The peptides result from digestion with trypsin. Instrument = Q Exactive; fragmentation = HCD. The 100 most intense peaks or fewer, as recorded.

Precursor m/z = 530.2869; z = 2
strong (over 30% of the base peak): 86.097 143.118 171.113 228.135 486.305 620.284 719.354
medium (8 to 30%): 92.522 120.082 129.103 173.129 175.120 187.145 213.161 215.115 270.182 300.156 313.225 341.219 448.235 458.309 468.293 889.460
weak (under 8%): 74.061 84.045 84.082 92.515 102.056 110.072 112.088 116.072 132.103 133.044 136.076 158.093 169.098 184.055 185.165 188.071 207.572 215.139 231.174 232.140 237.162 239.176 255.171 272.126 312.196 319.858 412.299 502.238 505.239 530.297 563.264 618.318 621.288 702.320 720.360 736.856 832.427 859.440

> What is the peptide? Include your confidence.
* AVGLVGDLC(cam)R: almost certain, 99%

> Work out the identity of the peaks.
143.118 is a2, 620.284 is y5, 86.097 is L/I immonium, 171.113 is b2, 719.354 is y6, 228.135 is b3, 889.460 is y8, 448.235 is y3, 175.120 is y1, 313.225 is a4, 341.219 is b4, 270.182 is int(VGL), 213.161 is int(LV), 158.093 is y1-NH3, 112.088 is R-NH3 immonium, 563.264 is y4, 185.165 is int(LV-CO), 621.288 is y5 13C, 702.320 is y6-NH3, 272.126 is int(VGD), 720.360 is y6 13C, 133.044 is C(cam) immonium